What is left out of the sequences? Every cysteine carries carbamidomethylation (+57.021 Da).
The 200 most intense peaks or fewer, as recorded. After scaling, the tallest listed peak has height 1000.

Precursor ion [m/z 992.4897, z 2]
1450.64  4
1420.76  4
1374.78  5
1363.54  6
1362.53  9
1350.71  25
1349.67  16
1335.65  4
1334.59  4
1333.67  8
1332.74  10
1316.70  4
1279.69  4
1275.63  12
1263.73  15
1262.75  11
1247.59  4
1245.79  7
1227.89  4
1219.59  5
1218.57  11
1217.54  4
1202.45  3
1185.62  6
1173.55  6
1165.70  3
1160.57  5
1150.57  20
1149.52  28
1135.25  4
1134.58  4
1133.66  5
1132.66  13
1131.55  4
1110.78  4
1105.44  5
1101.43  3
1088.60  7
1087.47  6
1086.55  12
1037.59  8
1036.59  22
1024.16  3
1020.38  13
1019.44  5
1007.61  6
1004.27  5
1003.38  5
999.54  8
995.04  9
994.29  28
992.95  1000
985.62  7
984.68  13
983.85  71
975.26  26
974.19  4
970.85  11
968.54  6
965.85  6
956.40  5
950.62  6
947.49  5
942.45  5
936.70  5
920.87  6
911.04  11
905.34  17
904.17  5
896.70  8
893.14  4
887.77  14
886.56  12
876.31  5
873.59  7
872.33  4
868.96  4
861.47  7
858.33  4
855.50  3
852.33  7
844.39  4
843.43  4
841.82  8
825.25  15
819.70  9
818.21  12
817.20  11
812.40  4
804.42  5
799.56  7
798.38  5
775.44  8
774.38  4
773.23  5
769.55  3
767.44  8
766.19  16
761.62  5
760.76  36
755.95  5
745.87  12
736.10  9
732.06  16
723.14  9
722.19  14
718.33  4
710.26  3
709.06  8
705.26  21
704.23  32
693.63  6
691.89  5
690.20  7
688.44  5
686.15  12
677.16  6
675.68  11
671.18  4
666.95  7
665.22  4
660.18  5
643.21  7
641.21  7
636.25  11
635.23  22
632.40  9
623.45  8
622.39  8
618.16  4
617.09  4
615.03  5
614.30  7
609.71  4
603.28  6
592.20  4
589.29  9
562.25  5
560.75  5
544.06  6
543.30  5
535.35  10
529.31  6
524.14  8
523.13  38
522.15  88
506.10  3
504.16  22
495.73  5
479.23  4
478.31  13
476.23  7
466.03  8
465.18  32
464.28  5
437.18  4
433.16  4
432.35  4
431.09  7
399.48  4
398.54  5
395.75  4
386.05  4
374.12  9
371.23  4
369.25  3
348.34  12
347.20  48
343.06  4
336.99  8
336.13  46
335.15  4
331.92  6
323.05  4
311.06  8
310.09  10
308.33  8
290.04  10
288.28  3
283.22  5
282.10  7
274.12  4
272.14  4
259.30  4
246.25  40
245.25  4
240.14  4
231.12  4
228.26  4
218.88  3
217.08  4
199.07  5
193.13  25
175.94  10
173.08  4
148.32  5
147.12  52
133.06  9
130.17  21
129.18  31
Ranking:
- [+27.9949]-FCEGLSILNRGSSGMTVK - 90%
Calculated mass: 1982.9554 Da | Bonds covered: 16 of 17 | Observed mass: 1982.965 Da
Peak annotations:
y1-H2O 129.18
y1 147.12
b1 175.94
y2 246.25
b2 336.13
y3 347.20
a3 437.18
b3 465.18
b3 isotope 466.03
y4 478.31
y4 isotope 479.23
b4-H2O 504.16
b4 522.15
b4 isotope 523.13
y5 535.35
y6 622.39
b5 635.23
b5 isotope 636.25
b6-H2O 704.23
b6 722.19
b6 isotope 723.14
y14^2+ 732.06
y15^2+ 760.76
prec-H2O^2+ 983.85
y10 1036.59
y10 isotope 1037.59
y11-H2O 1131.55
y11 1149.52
y11 isotope 1150.57
b10 1218.57
b10 isotope 1219.59
y12 1262.75
b11 1275.63
y13-NH3 1332.74
y13-NH3 isotope 1333.67
y13 1349.67
b12 1362.53
b12 isotope 1363.54

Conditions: Sample species: Sus scrofa domesticus. The sample: strain: Duroc; material: seminal plasma extracellular vesicles; method: nano-LC C18, Orbitrap Fusion Lumos, positive mode, data-dependent acquisition. Proteins were digested with trypsin. Ions fragmented via HCD. Fragment masses are of low resolution, good to about 0.5 m/z.